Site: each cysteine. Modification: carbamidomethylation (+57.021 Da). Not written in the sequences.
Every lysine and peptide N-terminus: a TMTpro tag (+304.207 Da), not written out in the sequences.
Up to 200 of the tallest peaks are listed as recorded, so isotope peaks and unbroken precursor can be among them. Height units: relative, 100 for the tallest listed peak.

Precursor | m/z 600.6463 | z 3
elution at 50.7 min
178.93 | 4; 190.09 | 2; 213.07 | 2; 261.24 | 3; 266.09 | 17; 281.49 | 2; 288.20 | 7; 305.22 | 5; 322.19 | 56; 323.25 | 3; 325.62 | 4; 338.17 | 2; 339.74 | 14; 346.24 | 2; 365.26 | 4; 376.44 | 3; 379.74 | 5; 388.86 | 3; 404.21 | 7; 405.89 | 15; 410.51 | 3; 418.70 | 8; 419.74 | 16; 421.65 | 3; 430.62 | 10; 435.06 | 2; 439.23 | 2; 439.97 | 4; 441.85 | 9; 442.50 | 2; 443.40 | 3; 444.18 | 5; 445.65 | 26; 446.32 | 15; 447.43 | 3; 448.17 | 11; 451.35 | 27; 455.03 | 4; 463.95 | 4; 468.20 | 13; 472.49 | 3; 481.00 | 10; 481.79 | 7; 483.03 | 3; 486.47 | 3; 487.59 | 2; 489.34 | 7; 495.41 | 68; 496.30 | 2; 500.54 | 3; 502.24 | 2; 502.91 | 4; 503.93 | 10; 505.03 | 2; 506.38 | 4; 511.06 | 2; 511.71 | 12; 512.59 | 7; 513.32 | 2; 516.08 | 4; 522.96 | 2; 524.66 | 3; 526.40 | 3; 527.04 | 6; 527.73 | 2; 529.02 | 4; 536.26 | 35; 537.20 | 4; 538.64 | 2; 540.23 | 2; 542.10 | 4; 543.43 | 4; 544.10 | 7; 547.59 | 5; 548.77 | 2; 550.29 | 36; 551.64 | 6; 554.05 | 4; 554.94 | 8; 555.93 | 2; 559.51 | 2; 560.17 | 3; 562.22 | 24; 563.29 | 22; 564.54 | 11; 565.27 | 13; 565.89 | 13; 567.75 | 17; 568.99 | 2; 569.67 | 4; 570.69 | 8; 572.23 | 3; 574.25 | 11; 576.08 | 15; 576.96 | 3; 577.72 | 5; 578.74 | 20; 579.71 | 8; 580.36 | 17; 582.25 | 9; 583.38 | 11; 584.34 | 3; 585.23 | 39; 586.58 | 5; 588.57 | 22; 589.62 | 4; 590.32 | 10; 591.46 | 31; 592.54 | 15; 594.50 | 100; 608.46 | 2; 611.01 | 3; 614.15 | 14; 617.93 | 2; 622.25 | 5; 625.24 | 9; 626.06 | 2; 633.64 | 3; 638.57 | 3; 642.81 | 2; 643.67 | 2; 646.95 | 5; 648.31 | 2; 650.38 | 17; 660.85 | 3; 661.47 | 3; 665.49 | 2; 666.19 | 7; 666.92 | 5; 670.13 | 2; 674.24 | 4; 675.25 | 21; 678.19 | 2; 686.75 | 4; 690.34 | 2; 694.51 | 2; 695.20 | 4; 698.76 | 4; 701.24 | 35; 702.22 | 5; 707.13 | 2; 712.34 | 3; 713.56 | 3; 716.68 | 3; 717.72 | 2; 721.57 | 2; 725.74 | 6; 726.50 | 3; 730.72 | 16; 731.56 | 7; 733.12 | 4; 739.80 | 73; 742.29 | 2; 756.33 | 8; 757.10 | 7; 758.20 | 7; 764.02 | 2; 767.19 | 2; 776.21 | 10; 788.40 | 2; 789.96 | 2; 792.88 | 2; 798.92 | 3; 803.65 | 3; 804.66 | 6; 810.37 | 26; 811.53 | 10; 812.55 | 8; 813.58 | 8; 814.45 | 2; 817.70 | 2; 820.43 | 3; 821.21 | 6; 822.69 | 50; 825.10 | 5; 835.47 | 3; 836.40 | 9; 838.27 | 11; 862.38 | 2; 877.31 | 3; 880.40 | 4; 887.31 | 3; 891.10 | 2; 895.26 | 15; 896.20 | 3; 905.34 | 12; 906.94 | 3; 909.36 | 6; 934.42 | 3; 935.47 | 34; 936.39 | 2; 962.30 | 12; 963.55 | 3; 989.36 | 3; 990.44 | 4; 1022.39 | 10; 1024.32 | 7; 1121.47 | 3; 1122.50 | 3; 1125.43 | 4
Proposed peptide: VTGLTEGHSYEFR
Estimated confidence: secure, 99%
Mods: only the fixed ones; Monoisotopic mass: 1798.9175 Da; Explained intensity: 23%; Cleavages seen: 10 of 12; Protein: Titin (TTN, Q8WZ42); Species: Homo sapiens; Residues the ladder does not order: T2-G3, F12-R13
Assigned peaks: {"322.19": "y2", "404.21": "b1", "419.74": "y6++", "448.17": "y7++", "451.35": "y3", "550.29": "b8++", "562.22": "b3", "614.15": "y4", "675.25": "b4 or b10++", "701.24": "y5", "702.22": "y5 iso1", "739.80": "b11++", "776.21": "b5", "838.27": "y6", "895.26": "y7", "896.20": "y7 iso1", "905.34": "b6", "962.30": "b7", "1125.43": "y9"}

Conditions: Organism of origin: Homo sapiens. Proteins were proteolysed with trypsin. Fragmentation: CID; instrument: Orbitrap Fusion Lumos. Low-resolution MS/MS; allow 0.5 m/z on fragment masses.